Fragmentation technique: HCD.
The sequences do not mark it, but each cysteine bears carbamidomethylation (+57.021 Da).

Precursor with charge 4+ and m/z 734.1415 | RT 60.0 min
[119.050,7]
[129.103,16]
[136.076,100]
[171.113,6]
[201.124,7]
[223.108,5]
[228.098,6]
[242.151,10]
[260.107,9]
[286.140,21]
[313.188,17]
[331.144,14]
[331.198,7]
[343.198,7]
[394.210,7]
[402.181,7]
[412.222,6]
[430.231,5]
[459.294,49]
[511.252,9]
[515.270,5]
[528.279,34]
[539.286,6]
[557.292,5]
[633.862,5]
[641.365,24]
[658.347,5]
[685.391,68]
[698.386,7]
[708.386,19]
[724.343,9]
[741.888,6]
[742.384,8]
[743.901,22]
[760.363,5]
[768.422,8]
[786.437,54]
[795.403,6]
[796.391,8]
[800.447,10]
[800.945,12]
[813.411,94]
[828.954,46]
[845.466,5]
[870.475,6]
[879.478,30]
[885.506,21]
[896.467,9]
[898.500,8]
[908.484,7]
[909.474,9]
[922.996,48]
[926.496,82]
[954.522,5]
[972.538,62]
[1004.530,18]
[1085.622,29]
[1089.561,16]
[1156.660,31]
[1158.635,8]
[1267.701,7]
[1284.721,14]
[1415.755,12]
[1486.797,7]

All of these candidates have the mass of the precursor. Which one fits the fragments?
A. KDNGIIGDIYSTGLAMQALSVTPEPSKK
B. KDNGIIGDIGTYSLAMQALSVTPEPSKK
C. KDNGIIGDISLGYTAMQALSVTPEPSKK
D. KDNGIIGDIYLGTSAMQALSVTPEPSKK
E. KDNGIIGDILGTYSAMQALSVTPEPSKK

A, peptide KDNGIIGDIYSTGLAMQALSVTPEPSKK. Matches (b and y ions) = 24 for A, 20 for B, 19 for C, 21 for D and 19 for E.

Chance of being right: 0.99
Labelled peaks: 459.294 [y4]; 685.391 [y6]; 343.198 [y6 2+]; 786.437 [y7]; 885.506 [y8]; 972.538 [y9]; 1085.622 [y10]; 1156.660 [y11]; 1284.721 [y12]; 1415.755 [y13]; 708.386 [y13 2+]; 1486.797 [y14]; 743.901 [y14 2+]; 800.447 [y15 2+]; 828.954 [y16 2+]; 879.478 [y17 2+]; 922.996 [y18 2+]; 1004.530 [y19 2+]; 528.279 [b5]; 641.365 [b6]; 698.386 [b7]; 813.411 [b8]; 926.496 [b9]; 1089.561 [b10]; 129.103 [y1-H2O]; 768.422 [y7-H2O]; 954.522 [y9-H2O]; 1267.701 [y12-NH3]; 633.862 [y12-H2O 2+]; 870.475 [y17-H2O 2+]; 511.252 [b5-NH3]; 795.403 [b8-H2O]; 796.391 [b8-NH3]; 908.484 [b9-H2O]; 909.474 [b9-NH3]; 898.500 [a9]; 171.113 [int(GI)]; 201.124 [int(LS)]; 242.151 [int(GLA)]; 260.107 [int(MQ)]; 286.140 [int(IGD)]; 313.188 [int(QAL)]; 331.144 [int(AMQ)]; 402.181 [int(AMQA)]; 539.286 [int(PEPSK)]; 136.076 [imm. Y]; 800.945 [y15 2+ isotope]